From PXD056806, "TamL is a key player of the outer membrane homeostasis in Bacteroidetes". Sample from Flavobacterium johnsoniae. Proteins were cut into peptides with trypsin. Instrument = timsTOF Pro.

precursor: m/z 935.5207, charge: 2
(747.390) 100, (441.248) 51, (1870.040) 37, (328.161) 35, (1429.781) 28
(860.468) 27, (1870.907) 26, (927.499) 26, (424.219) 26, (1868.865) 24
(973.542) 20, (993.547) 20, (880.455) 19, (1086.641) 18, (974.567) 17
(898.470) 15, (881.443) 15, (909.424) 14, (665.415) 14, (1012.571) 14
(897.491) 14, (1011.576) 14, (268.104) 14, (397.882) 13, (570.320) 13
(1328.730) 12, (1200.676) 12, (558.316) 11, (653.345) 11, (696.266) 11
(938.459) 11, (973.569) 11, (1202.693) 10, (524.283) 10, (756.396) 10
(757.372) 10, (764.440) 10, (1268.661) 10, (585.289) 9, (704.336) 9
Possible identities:
1. NNVLTQNIIIGAEELTK	99%
Mods: none; Elemental formula: C81H140N22O28; Mass error: +3.3 ppm; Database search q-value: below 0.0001; Organism: Flavobacterium johnsoniae; Residues whose order the peaks leave open: N1-V3, G11-K17
Labelled peaks:
(747.390) 100 (y7), (441.248) 51 (b4), (1870.040) 37 (?), (328.161) 35 (b3), (1429.781) 28 (y13)
(860.468) 27 (y8), (1870.907) 26 (?), (927.499) 26 (?), (424.219) 26 (b4-NH3), (1868.865) 24 (?)
(973.542) 20 (?), (993.547) 20 (b9-NH3), (880.455) 19 (b8-NH3), (1086.641) 18 (y10), (974.567) 17 (?)
(898.470) 15 (?), (881.443) 15 (?), (909.424) 14 (?), (665.415) 14 (?), (1012.571) 14 (?)
(897.491) 14 (b8), (1011.576) 14 (?), (268.104) 14 (?), (397.882) 13 (?), (570.320) 13 (?)
(1328.730) 12 (y12), (1200.676) 12 (y11), (558.316) 11 (?), (653.345) 11 (?), (696.266) 11 (?)
(938.459) 11 (?), (973.569) 11 (y9), (1202.693) 10 (?), (524.283) 10 (b5-H2O), (756.396) 10 (?)
(757.372) 10 (?), (764.440) 10 (?), (1268.661) 10 (?), (585.289) 9 (?), (704.336) 9 (?)